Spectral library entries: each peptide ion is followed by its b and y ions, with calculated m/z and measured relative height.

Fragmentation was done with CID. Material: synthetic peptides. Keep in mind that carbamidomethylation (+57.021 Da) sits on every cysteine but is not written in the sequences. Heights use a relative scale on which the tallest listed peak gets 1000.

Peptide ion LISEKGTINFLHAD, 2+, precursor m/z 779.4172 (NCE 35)
227.18|12 [b2]
314.21|25 [b3]
342.14|247 [y3]
415.21|25 [y7 2+]
443.25|111 [b4]
455.22|74 [y4]
478.77|12 [b9 2+]
494.25|25 [y9 2+]
552.31|37 [b10 2+]
558.30|123 [y10 2+]
571.34|99 [b5]
602.29|136 [y5]
608.85|86 [b11 2+]
622.82|74 [y11 2+]
628.37|123 [b6]
666.33|506 [y12 2+]
677.38|938 [b12 2+]
712.90|1000 [b13 2+]
716.34|296 [y6]
722.88|259 [y13 2+]
729.41|173 [b7]
829.42|173 [y7]
842.50|161 [b8]
930.47|173 [y8]
956.54|185 [b9]
987.49|556 [y9]
1103.61|123 [b10]
1115.58|198 [y10]
1216.69|420 [b11]
1244.63|49 [y11]
1331.66|123 [y12]

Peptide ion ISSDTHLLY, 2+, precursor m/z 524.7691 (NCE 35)
182.08|400 [y1]
201.12|220 [b2]
295.17|100 [y2]
377.69|60 [b7 2+]
403.18|60 [b4]
408.25|20 [y3]
424.71|50 [y7 2+]
434.23|390 [b8 2+]
468.23|30 [y8 2+]
504.23|20 [b5]
545.31|30 [y4]
641.29|70 [b6]
646.36|90 [y5]
754.37|290 [b7]
761.38|60 [y6]
848.41|850 [y7]
867.46|1000 [b8]
935.45|300 [y8]

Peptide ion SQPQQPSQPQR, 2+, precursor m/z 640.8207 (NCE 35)
216.10|20 [b2]
400.23|60 [y3]
533.28|1000 [y9 2+]
569.27|60 [b5]
712.37|170 [y6]
840.43|40 [y7]
881.41|40 [b8]
1065.54|110 [y9]

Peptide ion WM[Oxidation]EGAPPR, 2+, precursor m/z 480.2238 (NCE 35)
175.12|60 [y1]
272.17|50 [y2]
334.12|370 [b2]
369.22|990 [y3]
387.18|70 [y7 2+]
440.26|310 [y4]
463.16|260 [b3]
497.28|350 [y5]
520.19|30 [b4]
591.22|320 [b5]
626.33|1000 [y6]
688.28|10 [b6]
773.36|80 [y7]
785.33|20 [b7]

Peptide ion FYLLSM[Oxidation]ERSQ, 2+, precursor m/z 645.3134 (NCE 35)
234.11|40 [y2]
311.14|450 [b2]
377.16|20 [y6 2+]
390.21|150 [y3]
424.22|520 [b3]
433.71|20 [y7 2+]
490.25|320 [y8 2+]
519.25|240 [y4]
528.76|20 [b8 2+]
537.31|160 [b4]
571.78|50 [y9 2+]
572.28|50 [b9 2+]
624.34|40 [b5]
666.29|210 [y5]
753.32|1000 [y6]
771.37|90 [b6]
866.40|700 [y7]
900.42|60 [b7]
979.49|500 [y8]
1056.52|200 [b8]
1143.55|140 [b9]

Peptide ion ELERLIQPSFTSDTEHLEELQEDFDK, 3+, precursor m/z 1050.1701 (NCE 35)
391.17|20 [y6 2+]
409.21|200 [y3]
524.24|170 [y4]
528.28|70 [b4]
533.80|10 [b9 2+]
607.33|10 [b10 2+]
633.30|20 [y10 2+]
641.36|60 [b5]
653.28|140 [y5]
657.86|20 [b11 2+]
701.83|400 [y11 2+]
754.45|320 [b6]
758.89|20 [b13 2+]
766.35|60 [y12 2+]
781.34|170 [y6]
809.41|20 [b14 2+]
816.87|300 [y13 2+]
873.93|60 [b15 2+]
882.50|1000 [b7]
894.42|340 [y7]
917.90|50 [y15 2+]
942.46|580 [b16 2+]
968.43|130 [y16 2+]
979.56|40 [b8]
999.00|530 [b17 2+]
1023.46|520 [y8]
1041.96|130 [y17 2+]
1063.52|240 [b18 2+]
1066.59|90 [b9]
1085.48|30 [y18 2+]
1128.04|560 [b19 2+]
1134.00|840 [y19 2+]
1152.51|740 [y9]
1184.59|450 [b20 2+]
1198.03|30 [y20 2+]
1213.66|130 [b10]
1248.62|320 [b21 2+]
1254.57|60 [y21 2+]
1265.59|570 [y10]
1311.12|30 [y22 2+]
1313.14|180 [b22 2+]
1314.71|120 [b11]
1370.65|590 [b23 2+]
1389.17|50 [y23 2+]
1401.74|70 [b12]
1402.65|340 [y11]
1444.19|80 [b24 2+]
1453.69|50 [y24 2+]
1501.70|560 [b25 2+]
1510.23|20 [y25 2+]
1516.76|300 [b13]
1531.69|80 [y12]
1617.81|60 [b14]
1632.74|60 [y13]
1746.85|290 [b15]
1747.77|310 [y14]
1834.80|50 [y15]
1883.91|30 [b16]
1935.85|30 [y16]
1997.00|10 [b17]

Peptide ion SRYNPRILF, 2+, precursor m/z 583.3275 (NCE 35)
166.09|37 [y1]
244.14|93 [b2]
261.13|19 [b4 2+]
279.17|111 [y2]
387.70|574 [b6 2+]
407.20|37 [b3]
444.25|537 [b7 2+]
500.79|1000 [b8 2+]
521.25|315 [b4]
539.81|56 [y8 2+]
548.36|56 [y4]
645.41|370 [y5]
759.45|167 [y6]
887.48|37 [b7]
922.51|389 [y7]
1000.57|56 [b8]